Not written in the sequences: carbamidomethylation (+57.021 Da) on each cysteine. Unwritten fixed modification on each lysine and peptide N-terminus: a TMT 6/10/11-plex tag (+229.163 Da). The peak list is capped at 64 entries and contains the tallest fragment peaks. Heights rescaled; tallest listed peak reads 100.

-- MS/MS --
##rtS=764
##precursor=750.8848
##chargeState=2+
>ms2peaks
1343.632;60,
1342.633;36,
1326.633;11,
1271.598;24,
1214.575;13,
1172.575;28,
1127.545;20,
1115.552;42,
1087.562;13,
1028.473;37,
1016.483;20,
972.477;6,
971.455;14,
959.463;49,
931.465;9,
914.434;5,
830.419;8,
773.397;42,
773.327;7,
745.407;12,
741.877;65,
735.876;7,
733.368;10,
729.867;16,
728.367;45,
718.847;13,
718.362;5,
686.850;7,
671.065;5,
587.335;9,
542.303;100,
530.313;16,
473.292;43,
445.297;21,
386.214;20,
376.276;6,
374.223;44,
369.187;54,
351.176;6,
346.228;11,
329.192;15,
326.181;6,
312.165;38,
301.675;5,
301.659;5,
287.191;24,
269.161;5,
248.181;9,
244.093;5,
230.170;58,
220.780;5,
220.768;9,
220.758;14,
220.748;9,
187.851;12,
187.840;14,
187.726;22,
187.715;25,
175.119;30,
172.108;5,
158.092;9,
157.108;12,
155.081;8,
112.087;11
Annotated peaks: immonium R-NH3 = 112.087; internal-GP = 155.081; y1-H2O = 157.108; y1-NH3 = 158.092; y1 = 175.119; tag ion = 230.170; internal-GGE = 244.093; b1 = 287.191; y3-NH3 = 312.165; y3 = 329.192; a2 = 346.228; y4-NH3 = 369.187; b2 = 374.223; y4 = 386.214; a3 = 445.297; b3 = 473.292; b4 = 530.313; y6 = 542.303; b5 = 587.335; y8 = 728.367; precursor-H2O^2+ = 741.877; a7 = 745.407; b7 = 773.397; b8 = 830.419; y10 = 914.434; a9 = 931.465; b9 = 959.463; y11 = 971.455; b10 = 1016.483; y12 = 1028.473; a11 = 1087.562; b11 = 1115.552; y13 = 1127.545; b12 = 1172.575; y14 = 1214.575
Match: GSVGGGEGEGVGPGR (prob. 99%)
PTMs: only the fixed ones
Formula: C58[13C]4H102N19[15N]O23
Monoisotopic mass: 1499.7531 Da
Error: +1.3 ppm
Explained intensity: 72%
Bond coverage: 12 of 14
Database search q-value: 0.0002
Protein match: TonB family protein (DQK91_09455, A0A6P1ZK13)
Location: 207-221
Measured neutral mass: 1499.755 Da

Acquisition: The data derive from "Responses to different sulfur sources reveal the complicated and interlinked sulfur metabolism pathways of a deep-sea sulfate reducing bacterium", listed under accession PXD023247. The sample originates from Oceanidesulfovibrio marinus. Sample conditions: run type: fraction series; strain: CS1; material: cells. The proteins had been digested by trypsin. MS2 spectra: HCD, acquired on Q Exactive Plus.